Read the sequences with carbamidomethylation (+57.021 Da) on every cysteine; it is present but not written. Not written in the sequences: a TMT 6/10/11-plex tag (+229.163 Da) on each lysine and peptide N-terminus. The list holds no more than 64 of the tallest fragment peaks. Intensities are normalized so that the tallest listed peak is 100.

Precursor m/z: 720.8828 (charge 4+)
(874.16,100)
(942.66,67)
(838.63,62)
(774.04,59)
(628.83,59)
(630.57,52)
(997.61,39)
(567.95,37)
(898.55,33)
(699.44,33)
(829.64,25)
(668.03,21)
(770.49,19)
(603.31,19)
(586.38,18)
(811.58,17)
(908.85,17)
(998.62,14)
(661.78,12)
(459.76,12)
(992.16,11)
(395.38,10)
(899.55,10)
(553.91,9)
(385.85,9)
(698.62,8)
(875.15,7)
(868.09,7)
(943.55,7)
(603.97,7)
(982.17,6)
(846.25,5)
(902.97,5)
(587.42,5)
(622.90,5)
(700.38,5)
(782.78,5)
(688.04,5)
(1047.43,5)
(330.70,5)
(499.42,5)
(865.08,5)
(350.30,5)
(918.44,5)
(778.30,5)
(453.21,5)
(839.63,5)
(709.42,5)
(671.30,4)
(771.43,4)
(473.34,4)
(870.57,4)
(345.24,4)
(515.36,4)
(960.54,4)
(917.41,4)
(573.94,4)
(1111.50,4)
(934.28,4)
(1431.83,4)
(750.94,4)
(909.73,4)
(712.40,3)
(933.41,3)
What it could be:
- DLGALAQVHAEN[+0.9840]GDIVEEEQKR - probable, 95%
PTMs: deamidation on N12
Precursor error: -0.3 ppm
Explained intensity: 86%
Backbone bonds with an ion: 17 of 21
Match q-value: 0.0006
From protein: Dihydropyrimidinase-related protein 4 (DPYSL4, O14531)
Protein positions: 190-211
Organism: Homo sapiens
Measured neutral mass: 2879.502 Da
Order not shown by the fragments: L2-A4, Q20-R22
Fragment annotation:
(874.16,100) = y13(2+)
(942.66,67) = y14(2+)
(838.63,62) = y12(2+)
(774.04,59) = y11(2+)
(628.83,59) = y14(3+)
(630.57,52) = y8(2+)
(997.61,39) = b8
(567.95,37) = b9(2+)
(898.55,33) = b7
(699.44,33) = b5
(829.64,25) = y12-H2O(2+)
(668.03,21) = b11(2+)
(770.49,19) = b6
(603.31,19) = b10(2+)
(586.38,18) = b4
(811.58,17) = b14(2+)
(908.85,17) = b16-H2O(2+) or b16-NH3(2+)
(998.62,14) = b8 M+1
(661.78,12) = y15(3+)
(459.76,12) = y5(2+)
(992.16,11) = y15(2+)
(395.38,10) = y4(2+)
(899.55,10) = b7 M+1
(553.91,9) = n/a
(385.85,9) = b6(2+)
(698.62,8) = n/a
(875.15,7) = n/a
(868.09,7) = b15(2+)
(943.55,7) = n/a
(603.97,7) = n/a
(982.17,6) = b17(2+)
(846.25,5) = n/a
(902.97,5) = n/a
(587.42,5) = b4 M+1
(622.90,5) = n/a
(700.38,5) = b5 M+1
(782.78,5) = n/a
(688.04,5) = y9(2+)
(1047.43,5) = n/a
(330.70,5) = y3(2+)
(499.42,5) = n/a
(865.08,5) = y13-H2O(2+)
(350.30,5) = n/a
(918.44,5) = y5
(778.30,5) = n/a
(453.21,5) = n/a
(839.63,5) = n/a
(709.42,5) = n/a
(671.30,4) = n/a
(771.43,4) = n/a
(473.34,4) = n/a
(870.57,4) = a7
(345.24,4) = b1
(515.36,4) = n/a
(960.54,4) = n/a
(917.41,4) = b16(2+)
(573.94,4) = y7(2+)
(1111.50,4) = n/a
(934.28,4) = n/a
(1431.83,4) = y10
(750.94,4) = n/a
(909.73,4) = n/a
(712.40,3) = n/a
(933.41,3) = n/a

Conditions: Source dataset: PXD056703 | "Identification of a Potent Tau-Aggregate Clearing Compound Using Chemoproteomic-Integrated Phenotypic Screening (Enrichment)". The sample originates from Homo sapiens. The sample: strain: SH-SY5Y; material: cell lysate; extract: streptavidin enrichment of probe-labelled proteins. The proteins had been digested by trypsin. Acquisition details: instrument Orbitrap Fusion Lumos, fragmentation CID. MS2 resolution: low (0.5 m/z tolerance).